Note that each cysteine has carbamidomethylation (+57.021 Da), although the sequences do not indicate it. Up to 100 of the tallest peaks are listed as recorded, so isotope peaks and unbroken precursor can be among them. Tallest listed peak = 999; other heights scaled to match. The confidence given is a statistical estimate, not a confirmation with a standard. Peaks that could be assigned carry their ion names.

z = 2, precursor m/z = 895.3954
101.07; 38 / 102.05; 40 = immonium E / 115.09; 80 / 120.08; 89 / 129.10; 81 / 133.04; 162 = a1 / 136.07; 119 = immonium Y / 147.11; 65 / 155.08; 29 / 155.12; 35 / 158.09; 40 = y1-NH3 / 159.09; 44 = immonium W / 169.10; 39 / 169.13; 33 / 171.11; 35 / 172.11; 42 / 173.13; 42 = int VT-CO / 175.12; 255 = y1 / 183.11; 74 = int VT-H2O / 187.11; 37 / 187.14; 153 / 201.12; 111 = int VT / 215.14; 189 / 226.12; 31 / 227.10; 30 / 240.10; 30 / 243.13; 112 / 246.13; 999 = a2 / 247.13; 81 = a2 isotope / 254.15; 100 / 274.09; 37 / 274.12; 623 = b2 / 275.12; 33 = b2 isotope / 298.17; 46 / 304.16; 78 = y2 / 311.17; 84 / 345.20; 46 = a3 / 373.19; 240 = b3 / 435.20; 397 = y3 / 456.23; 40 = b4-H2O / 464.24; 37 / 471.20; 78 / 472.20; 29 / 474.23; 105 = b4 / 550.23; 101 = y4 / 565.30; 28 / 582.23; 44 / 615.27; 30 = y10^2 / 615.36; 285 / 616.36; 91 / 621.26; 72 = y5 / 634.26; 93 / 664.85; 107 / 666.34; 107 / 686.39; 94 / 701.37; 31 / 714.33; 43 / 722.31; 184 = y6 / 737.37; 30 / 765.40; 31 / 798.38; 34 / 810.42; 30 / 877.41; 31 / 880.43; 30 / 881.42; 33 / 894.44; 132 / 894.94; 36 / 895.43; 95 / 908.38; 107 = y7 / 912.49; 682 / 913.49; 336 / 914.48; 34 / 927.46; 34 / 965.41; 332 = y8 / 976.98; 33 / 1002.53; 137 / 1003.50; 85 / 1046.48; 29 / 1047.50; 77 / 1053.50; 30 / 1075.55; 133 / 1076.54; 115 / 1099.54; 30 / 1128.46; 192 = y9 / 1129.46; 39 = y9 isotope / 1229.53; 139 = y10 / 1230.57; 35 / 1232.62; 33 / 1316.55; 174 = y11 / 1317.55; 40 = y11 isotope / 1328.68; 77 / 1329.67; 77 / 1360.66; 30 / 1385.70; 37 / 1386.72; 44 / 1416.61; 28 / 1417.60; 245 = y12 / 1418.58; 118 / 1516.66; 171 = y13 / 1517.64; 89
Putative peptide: CIVTSTYGWTAN[Deamidated]MER - 99%
Formula: C76H116N20O26S2
Precursor error: -2.7 ppm
Bonds covered: 13 of 14
Measured neutral mass: 1788.776 Da

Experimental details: The biological material was derived from Homo sapiens. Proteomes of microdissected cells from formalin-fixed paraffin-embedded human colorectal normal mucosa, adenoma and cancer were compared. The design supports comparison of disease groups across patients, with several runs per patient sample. Conditions of this sample: material: colorectal tissue, microdissected cells (FFPE); clinical group: cancer. Fragmentation was carried out by HCD.